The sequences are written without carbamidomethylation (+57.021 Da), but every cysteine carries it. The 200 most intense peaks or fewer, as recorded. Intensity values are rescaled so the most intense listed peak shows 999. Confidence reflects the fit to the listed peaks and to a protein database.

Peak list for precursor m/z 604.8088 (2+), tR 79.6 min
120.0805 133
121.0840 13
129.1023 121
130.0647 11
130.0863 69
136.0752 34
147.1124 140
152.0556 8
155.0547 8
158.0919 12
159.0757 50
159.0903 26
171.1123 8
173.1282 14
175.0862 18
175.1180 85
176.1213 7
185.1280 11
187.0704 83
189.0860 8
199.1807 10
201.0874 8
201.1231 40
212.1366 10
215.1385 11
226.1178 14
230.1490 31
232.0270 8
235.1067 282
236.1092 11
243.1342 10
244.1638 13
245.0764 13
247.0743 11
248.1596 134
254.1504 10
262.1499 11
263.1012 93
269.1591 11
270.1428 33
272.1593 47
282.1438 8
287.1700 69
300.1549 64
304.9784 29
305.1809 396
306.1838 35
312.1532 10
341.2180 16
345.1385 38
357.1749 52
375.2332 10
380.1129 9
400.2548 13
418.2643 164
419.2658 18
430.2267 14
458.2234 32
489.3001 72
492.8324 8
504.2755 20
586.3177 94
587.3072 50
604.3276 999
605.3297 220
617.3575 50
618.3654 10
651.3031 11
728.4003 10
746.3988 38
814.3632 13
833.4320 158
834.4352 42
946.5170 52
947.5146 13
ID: DFLSELELSR
Confidence: secure, 99%
Modifications: none
Chemical formula: C53H85N13O19
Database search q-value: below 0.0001
From protein: Protein FAM83G (Fam83g, Q5SWY7)
Position in protein: 57-66
Organism: Mus musculus
Precursor neutral mass: 1207.603 Da
Residues the ladder does not order: D1-F2
Ions assigned:
* 120.0805 = imm(F)
* 121.0840 = imm(F) M+1
* 158.0919 = y1-NH3+
* 175.1180 = y1+
* 176.1213 = y1+ M+1
* 235.1067 = a2+
* 236.1092 = a2+ M+1
* 262.1499 = y2+
* 263.1012 = b2+
* 375.2332 = y3+
* 504.2755 = y4+
* 617.3575 = y5+
* 618.3654 = y5+ M+1
* 746.3988 = y6+
* 833.4320 = y7+
* 834.4352 = y7+ M+1
* 946.5170 = y8+
* 947.5146 = y8+ M+1

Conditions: The sample is from Mus musculus. Proteomic profiling of mouse male germ cells isolated at nine sub-stages of spermatogenesis, from spermatogonia through meiosis to round spermatids. Each sample's peptides were split into five high-pH fractions and each fraction was analysed three times. Recorded for this sample: material: male germ cells; fraction: fraction 1. Proteolysis was carried out with trypsin. Setup: Q Exactive HF, HCD.